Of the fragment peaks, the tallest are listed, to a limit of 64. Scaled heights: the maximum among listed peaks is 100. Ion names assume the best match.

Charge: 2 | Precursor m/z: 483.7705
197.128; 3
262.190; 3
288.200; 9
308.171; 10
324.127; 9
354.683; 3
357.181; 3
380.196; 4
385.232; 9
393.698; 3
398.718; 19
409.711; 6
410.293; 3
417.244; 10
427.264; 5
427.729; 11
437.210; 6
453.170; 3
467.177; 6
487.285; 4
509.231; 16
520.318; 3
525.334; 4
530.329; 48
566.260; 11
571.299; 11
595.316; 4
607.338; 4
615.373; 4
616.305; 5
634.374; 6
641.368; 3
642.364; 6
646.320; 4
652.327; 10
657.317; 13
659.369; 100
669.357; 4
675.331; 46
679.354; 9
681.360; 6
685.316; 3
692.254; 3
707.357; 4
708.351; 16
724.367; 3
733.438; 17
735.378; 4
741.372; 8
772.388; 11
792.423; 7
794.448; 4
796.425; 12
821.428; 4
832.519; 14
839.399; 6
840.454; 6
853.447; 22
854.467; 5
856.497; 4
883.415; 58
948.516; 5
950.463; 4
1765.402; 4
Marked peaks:
288.200  y2
308.171  b3
324.127  internal-GHE
398.718  y6^2+
417.244  y3
437.210  b4
509.231  internal-HELE
530.329  y4
641.368  y5-18
659.369  y5
792.423  b7
796.425  y6
853.447  y7
Assignment: LGHELELR (confidence 99%)
Share of listed intensity explained: 40%; Bonds covered: 7 of 7; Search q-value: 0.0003; Protein match: Spectrin beta chain, non-erythrocytic 2 (SPTBN2, O15020); Neutral mass: 965.526 Da; Order not shown by the fragments: none

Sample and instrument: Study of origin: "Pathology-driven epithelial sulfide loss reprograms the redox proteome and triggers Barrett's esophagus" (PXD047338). Taxonomy: Homo sapiens. Experimental condition: material: esophageal biopsy. Protein cleavage by trypsin. Measurements were performed with timsTOF Pro 2 as the instrument.